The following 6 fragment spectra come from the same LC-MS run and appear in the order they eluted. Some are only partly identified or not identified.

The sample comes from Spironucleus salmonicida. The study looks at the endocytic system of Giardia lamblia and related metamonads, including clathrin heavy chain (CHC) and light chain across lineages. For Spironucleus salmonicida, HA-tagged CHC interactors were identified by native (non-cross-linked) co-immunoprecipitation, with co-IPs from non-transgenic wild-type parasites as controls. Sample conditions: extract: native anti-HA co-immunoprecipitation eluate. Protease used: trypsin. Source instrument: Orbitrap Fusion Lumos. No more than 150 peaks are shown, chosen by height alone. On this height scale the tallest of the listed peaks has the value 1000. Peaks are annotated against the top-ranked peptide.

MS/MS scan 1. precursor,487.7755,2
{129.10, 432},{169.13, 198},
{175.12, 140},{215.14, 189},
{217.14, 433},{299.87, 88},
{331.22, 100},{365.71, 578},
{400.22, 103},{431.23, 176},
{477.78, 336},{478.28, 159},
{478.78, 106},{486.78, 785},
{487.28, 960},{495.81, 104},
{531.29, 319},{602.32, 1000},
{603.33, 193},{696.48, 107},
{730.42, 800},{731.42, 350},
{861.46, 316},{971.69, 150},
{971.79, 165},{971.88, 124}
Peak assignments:
m/z 129.10: y1-H2O
m/z 217.14: a2
m/z 365.71: y7++
m/z 431.23: y8++
m/z 531.29: y5
m/z 602.32: y6
m/z 603.33: y6 isotope
m/z 730.42: y7
m/z 731.42: y7 isotope
m/z 861.46: y8
Putative IDs: {"IMKAANQAK": "90%"}
Chemical formula: C41H75N13O12S; Backbone bonds with an ion: 4 of 8; Residues the ladder does not order: A5-K9

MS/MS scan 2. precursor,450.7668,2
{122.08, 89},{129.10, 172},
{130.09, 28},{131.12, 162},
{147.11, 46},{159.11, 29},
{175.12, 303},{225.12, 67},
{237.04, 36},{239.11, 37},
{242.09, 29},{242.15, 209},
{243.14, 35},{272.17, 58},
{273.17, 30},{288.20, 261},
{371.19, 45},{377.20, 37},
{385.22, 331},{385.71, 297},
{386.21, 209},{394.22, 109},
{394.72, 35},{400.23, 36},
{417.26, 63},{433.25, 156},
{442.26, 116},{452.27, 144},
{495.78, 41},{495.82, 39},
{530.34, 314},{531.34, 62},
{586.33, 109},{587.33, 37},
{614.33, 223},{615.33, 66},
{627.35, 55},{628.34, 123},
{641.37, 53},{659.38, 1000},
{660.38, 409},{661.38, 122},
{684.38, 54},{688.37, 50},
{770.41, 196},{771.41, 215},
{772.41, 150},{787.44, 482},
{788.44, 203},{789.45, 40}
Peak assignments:
m/z 175.12: y1
m/z 225.12: b2-NH3
m/z 242.15: b2
m/z 243.14: int. NK
m/z 371.19: b3
m/z 385.22: y6-H2O++
m/z 385.71: y6-NH3++
m/z 386.21: y6-NH3++ isotope
m/z 394.22: y6++
m/z 394.72: y6++ isotope
m/z 400.23: y3-NH3
m/z 417.26: y3
m/z 530.34: y4
m/z 531.34: y4 isotope
m/z 641.37: y5-H2O
m/z 659.38: y5
m/z 660.38: y5 isotope
m/z 661.38: y5 2nd isotope
m/z 770.41: y6-NH3
m/z 787.44: y6
m/z 788.44: y6 isotope
m/z 789.45: y6 2nd isotope
Putative IDs: {"IQELNKR": "90%"}
Chemical formula: C38H69N13O12; Backbone bonds with an ion: 5 of 6; Residues the ladder does not order: N5-K6

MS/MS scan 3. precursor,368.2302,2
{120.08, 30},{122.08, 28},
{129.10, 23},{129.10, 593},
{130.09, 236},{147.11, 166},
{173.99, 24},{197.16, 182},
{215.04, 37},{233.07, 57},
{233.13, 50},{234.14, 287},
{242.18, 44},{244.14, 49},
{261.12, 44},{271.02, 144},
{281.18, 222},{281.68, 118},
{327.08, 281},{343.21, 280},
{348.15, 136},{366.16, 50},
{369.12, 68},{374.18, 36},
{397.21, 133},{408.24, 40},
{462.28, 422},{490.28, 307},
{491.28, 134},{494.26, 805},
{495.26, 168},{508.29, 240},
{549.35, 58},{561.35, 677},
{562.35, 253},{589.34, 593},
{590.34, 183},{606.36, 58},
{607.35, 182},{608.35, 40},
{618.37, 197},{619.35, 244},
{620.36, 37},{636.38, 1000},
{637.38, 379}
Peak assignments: nothing assigned
Putative IDs: no peptide assigned

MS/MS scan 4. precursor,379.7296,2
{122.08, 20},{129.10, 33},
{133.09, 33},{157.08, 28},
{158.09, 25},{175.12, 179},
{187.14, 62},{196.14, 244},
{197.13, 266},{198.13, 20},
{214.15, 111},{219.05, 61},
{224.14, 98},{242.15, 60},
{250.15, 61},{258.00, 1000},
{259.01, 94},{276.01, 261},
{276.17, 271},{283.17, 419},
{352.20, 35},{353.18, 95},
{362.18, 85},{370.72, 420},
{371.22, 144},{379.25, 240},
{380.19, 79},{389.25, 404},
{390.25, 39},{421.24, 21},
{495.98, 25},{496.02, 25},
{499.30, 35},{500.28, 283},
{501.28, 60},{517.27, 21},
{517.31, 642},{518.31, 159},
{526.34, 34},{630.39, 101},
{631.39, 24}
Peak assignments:
m/z 158.09: y1-NH3
m/z 175.12: y1
m/z 214.15: a3
m/z 224.14: b3-H2O
m/z 242.15: b3
m/z 250.15: y4-H2O++
m/z 276.17: y2
m/z 352.20: b4-H2O
m/z 353.18: b4-NH3
m/z 370.72: p-H2O++
m/z 371.22: p-H2O++ isotope
m/z 389.25: y3
m/z 390.25: y3 isotope
m/z 499.30: y4-H2O
m/z 500.28: y4-NH3
m/z 501.28: y4-NH3 isotope
m/z 517.31: y4
m/z 518.31: y4 isotope
m/z 630.39: y5
m/z 631.39: y5 isotope
Putative IDs: {"GAIQLTR": "55%"}

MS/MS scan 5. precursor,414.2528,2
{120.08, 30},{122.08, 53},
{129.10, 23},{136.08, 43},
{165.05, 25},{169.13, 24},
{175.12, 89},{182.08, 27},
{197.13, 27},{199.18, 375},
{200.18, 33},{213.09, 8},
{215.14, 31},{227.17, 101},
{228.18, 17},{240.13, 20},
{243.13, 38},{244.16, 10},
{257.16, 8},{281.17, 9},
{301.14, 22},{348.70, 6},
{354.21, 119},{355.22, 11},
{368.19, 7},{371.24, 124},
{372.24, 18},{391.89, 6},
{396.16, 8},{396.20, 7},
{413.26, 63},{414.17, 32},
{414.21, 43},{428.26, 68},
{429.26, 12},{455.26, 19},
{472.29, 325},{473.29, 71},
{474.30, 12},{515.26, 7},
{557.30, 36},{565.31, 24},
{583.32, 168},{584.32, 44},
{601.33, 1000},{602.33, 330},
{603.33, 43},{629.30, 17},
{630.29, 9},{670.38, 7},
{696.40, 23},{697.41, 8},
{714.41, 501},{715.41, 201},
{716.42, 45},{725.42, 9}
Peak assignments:
m/z 169.13: int. PV-CO
m/z 175.12: y1
m/z 197.13: int. PV
m/z 199.18: a2
m/z 200.18: a2 isotope
m/z 215.14: int. LE-CO
m/z 227.17: b2
m/z 228.18: b2 isotope
m/z 243.13: int. LE
m/z 257.16: y2-NH3
m/z 348.70: y6-H2O++
m/z 354.21: y3-NH3
m/z 355.22: y3-NH3 isotope
m/z 371.24: y3
m/z 372.24: y3 isotope
m/z 455.26: y4-NH3
m/z 472.29: y4
m/z 473.29: y4 isotope
m/z 583.32: y5-H2O
m/z 584.32: y5-H2O isotope
m/z 601.33: y5
m/z 602.33: y5 isotope
m/z 603.33: y5 2nd isotope
m/z 696.40: y6-H2O
m/z 697.41: y6-H2O isotope
m/z 714.41: y6
m/z 715.41: y6 isotope
m/z 716.42: y6 2nd isotope
Putative IDs: {"ILETPVR": "95%"}
Chemical formula: C37H66N10O11; Backbone bonds with an ion: 5 of 6; Residues the ladder does not order: P5-V6

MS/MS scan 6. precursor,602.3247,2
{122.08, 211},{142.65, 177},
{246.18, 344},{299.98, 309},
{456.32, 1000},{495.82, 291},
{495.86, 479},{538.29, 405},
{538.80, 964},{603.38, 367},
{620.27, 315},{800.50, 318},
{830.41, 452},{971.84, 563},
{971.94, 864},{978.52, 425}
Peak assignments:
m/z 246.18: y2
m/z 456.32: y4
m/z 538.29: y9++
m/z 620.27: int. PDM[Oxidation]LF
m/z 978.52: y8
Putative IDs: {"GAPDM[Oxidation]LFPLVK": "90%"}
Chemical formula: C56H90N12O15S; Backbone bonds with an ion: 4 of 10; Residues the ladder does not order: G1-A2, D4-F7, P8-L9, V10-K11